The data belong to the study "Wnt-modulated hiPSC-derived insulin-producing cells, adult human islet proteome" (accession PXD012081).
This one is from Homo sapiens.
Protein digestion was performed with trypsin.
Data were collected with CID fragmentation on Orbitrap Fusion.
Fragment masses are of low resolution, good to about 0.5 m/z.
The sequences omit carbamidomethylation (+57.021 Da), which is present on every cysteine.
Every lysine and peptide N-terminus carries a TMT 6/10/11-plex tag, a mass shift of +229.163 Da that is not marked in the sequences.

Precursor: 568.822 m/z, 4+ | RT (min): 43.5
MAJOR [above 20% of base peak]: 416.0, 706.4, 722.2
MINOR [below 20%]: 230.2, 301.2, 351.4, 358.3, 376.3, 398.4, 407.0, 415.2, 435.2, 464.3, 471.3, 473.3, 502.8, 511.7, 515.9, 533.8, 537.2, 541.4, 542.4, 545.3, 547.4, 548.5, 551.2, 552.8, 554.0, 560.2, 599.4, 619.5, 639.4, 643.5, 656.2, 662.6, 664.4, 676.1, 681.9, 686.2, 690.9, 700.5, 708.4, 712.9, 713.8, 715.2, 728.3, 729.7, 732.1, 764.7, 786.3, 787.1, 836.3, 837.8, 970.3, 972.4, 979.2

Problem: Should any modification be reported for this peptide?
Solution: No.

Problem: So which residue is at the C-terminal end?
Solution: R = arginine.

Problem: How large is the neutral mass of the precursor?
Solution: Using (m/z − 1.00728) × 4, the mass is 2271.259 Da.

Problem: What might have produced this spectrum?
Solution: QLQELEKDEREQLR (99%)

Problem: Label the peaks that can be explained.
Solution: 545.3 y4, 351.4 y5^2+ +R, 473.3 y7^2+ +DE, 435.2 y8^3+ +K, 515.9 y10^3+ +LE, 471.3 b2 +QL, 728.3 b4 +QE, 722.2 b8^2+, 662.6 b12^3+, 407.0 y6-H2O^2+, 416.0 y6^2+ or y3, 700.5 a4 or b13^3+